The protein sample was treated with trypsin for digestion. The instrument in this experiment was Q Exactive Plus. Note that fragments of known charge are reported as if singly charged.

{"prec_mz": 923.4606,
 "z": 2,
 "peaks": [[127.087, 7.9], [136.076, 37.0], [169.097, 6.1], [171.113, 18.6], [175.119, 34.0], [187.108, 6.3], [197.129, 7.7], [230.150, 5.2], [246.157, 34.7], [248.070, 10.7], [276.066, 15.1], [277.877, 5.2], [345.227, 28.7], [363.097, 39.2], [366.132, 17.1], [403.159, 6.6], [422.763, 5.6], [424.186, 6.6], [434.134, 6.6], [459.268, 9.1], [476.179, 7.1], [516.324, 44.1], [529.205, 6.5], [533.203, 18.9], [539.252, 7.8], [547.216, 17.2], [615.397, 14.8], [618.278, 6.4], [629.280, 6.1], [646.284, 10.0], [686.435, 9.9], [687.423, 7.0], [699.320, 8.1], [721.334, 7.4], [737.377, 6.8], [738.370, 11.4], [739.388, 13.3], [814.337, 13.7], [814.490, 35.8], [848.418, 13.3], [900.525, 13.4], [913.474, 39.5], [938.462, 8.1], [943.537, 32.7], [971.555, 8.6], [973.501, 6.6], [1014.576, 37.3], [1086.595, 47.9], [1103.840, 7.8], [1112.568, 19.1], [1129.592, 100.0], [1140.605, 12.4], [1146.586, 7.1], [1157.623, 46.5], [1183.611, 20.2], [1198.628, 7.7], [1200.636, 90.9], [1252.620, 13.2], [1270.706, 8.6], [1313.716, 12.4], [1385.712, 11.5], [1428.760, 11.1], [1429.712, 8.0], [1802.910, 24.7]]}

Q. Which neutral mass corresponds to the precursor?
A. A neutral mass of 1844.907 Da follows from (m/z − 1.00728) × 2.

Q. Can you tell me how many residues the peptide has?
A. The peptide is 17 residues long.

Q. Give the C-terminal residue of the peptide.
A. R, that is, arginine.

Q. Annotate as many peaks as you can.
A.
- 175.119: y1 +R
- 246.157: y2 +A
- 345.227: y3 +V
- 516.324: y4 +K(carb)
- 615.397: y5 +V
- 686.435: y6 +A
- 814.490: y7 +Q
- 943.537: y8 +E
- 1014.576: y9 +A
- 1129.592: y10 +D
- 1200.636: y11 +A
- 1313.716: y12 +L
- 1428.760: y13 +D
- 171.113: b2 +VA
- 533.203: b5 +SC(cam)D
- 646.284: b6 +L
- 1112.568: y10-NH3
- 1183.611: y11-NH3
- 699.320: b7-H2O
- 814.337: b8-H2O
- 230.150: a3
- 248.070: int(SC(cam))
- 276.066: int(C(cam)D)
- 363.097: int(SC(cam)D)
- 434.134: int(ASC(cam)D)
- 476.179: int(SC(cam)DL)

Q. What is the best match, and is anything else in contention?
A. VASC(cam)DLADAEQAVK(carb)VAR, probable